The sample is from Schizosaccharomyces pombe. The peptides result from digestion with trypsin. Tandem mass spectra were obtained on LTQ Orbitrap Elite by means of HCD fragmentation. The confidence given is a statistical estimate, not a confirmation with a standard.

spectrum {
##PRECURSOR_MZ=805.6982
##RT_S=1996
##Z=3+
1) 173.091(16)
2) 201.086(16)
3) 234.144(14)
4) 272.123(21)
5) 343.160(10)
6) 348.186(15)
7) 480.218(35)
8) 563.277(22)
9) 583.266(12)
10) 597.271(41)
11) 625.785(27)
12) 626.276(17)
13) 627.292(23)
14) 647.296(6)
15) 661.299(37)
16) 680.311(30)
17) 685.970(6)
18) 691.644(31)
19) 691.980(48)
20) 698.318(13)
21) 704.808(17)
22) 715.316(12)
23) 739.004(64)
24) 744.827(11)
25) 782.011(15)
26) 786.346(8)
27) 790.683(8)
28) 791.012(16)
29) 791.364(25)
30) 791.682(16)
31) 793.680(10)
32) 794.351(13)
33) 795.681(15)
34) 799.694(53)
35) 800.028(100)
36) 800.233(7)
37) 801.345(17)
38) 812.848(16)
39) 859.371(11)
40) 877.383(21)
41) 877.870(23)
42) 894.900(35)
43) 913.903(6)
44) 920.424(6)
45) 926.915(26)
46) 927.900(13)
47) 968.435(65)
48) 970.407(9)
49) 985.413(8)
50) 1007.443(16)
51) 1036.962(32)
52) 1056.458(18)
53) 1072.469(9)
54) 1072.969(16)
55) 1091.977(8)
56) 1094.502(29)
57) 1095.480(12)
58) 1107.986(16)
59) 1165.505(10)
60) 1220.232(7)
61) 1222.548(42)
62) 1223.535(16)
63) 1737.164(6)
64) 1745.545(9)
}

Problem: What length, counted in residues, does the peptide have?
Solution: 23 residues long.

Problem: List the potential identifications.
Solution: AEAAHFATQEHGASSEEVSQNSK
How sure: confident, 99%

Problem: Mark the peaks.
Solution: 173.091 a2, 201.086 b2, 234.144 y2, 272.123 b3, 343.160 b4, 348.186 y3, 480.218 b5, 563.277 y5, 583.266 y11++, 597.271 b11++, 625.785 b12++, 627.292 b6, 661.299 b13++, 680.311 y13++, 698.318 b7, 704.808 b14++, 739.004 y21+++, 744.827 y14++, 782.011 y22+++, 799.694 precursor-H2O+++, 800.028 precursor-NH3+++, 812.848 b16++, 859.371 y16++, 877.383 b17++, 894.900 y17++, 920.424 y8, 926.915 b18++, 968.435 y18++, 970.407 b19++, 1036.962 y19++, 1056.458 b10, 1072.469 y20++, 1072.969 y20++ isotope, 1094.502 y10, 1107.986 y21++, 1222.548 y12